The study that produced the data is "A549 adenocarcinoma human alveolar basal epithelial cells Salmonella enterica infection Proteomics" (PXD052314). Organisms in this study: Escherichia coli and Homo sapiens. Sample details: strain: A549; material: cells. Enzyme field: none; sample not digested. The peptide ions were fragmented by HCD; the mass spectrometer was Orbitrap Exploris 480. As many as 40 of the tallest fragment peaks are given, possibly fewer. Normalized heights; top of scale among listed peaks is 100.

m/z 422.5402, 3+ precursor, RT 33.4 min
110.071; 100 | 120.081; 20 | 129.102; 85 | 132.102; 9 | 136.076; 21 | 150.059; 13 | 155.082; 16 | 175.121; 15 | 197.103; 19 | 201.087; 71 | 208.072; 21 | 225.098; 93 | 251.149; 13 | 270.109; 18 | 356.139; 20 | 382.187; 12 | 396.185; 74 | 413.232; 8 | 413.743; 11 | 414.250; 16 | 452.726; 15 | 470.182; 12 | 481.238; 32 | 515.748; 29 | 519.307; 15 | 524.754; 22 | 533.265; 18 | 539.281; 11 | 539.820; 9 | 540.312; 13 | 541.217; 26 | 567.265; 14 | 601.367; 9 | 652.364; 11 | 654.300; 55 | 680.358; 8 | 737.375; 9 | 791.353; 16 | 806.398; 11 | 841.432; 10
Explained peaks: 225.10 is b2 +SH | 356.14 is b3 +M | 470.18 is b4 +N | 541.22 is b5 +A | 654.30 is b6 +L | 396.19 is b7²⁺ +H | 452.73 is b8²⁺ +L | 481.24 is b9²⁺ +G | 524.75 is b10²⁺ +S | 201.09 is y2-NH3 | 515.75 is b10-H2O²⁺ | 197.10 is a2 | 251.15 is int. LH | 110.07 is immonium H
Rank 1: SHMNALHLGSQA
Match probability: 99%
Next best: -
PTMs: none; Precursor mass error: +0.4 ppm; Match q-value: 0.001; From protein: Glucose-6-phosphate 1-dehydrogenase (G6PD, P11413); Location: 123-134; Precursor neutral mass: 1264.599 Da; Stretches of unproven order: S1-H2, Q11-A12